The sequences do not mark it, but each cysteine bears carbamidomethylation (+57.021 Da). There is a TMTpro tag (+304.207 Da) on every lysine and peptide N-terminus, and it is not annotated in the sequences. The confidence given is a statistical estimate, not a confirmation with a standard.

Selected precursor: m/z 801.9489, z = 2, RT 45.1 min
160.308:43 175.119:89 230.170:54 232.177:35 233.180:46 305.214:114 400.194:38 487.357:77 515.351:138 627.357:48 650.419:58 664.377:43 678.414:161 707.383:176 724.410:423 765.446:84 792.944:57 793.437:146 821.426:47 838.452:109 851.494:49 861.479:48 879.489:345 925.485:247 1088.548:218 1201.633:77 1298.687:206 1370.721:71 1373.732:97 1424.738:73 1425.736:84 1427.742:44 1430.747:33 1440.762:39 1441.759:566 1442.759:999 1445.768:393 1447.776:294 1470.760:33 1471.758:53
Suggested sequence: PLYSNPPLNGAR, probability 99%
PTMs: only the fixed ones; Chemical formula: C66[13C]7H116N18[15N]2O20; Bond coverage: 7 of 11; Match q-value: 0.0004; Measured neutral mass: 1601.883 Da
Peak annotations: 175.119 is y1, 305.214 is intact tag, 400.194 is y4-NH3, 487.357 is a2, 515.351 is b2, 627.357 is y6, 650.419 is a3, 678.414 is b3, 707.383 is y7-NH3, 724.410 is y7, 765.446 is b4, 792.944 is precursor-H2O 2+, 793.437 is precursor-NH3 2+, 821.426 is y8-NH3, 838.452 is y8, 851.494 is a5, 861.479 is b5-H2O, 879.489 is b5, 925.485 is y9, 1088.548 is y10, 1201.633 is y11

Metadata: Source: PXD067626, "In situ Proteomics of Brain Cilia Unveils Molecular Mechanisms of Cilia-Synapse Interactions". Organism: Mus musculus. Sample details: extract: streptavidin-enriched biotinylated proteins; fraction: fraction 9. The peptides come from proteins digested with trypsin. Spectra were acquired by HCD fragmentation.